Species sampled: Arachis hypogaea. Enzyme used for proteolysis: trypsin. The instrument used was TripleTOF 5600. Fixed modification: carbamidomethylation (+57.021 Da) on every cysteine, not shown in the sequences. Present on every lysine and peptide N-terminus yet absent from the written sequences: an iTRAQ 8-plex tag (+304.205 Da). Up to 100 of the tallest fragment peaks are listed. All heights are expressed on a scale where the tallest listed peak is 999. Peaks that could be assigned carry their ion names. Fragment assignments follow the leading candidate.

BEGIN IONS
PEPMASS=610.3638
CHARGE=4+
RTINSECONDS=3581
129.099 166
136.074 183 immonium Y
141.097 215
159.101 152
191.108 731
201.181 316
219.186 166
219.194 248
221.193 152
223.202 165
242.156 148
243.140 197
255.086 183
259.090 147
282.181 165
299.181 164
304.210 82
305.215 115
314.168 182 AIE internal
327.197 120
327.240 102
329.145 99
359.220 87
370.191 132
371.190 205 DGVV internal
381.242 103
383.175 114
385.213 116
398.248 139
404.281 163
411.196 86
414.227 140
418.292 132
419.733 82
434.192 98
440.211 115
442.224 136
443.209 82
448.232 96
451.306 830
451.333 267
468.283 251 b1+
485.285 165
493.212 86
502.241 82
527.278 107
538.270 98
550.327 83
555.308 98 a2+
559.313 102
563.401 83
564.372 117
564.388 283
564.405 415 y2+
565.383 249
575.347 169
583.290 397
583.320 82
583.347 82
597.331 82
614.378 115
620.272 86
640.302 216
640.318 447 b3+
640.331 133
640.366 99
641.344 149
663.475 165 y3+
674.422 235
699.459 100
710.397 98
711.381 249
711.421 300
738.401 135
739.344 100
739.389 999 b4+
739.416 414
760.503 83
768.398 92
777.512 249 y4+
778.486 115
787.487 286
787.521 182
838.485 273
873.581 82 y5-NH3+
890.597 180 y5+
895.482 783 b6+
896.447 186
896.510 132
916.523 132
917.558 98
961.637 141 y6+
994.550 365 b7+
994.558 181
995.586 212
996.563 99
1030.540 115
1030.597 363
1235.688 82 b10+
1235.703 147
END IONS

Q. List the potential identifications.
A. YDGVVGVLGAIEAINVLK
ID confidence: high

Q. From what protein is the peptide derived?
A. Ureidoglycolate hydrolase (Ahy_B09g097930, A0A444XQR9), residues 176 to 193 (not unique: other genes encoding it, 2).

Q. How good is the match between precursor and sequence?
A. From the calculated m/z, 610.3674, an error of -5.9 ppm follows.

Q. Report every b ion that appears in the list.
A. b1, b3, b4, b6, b7 and b10.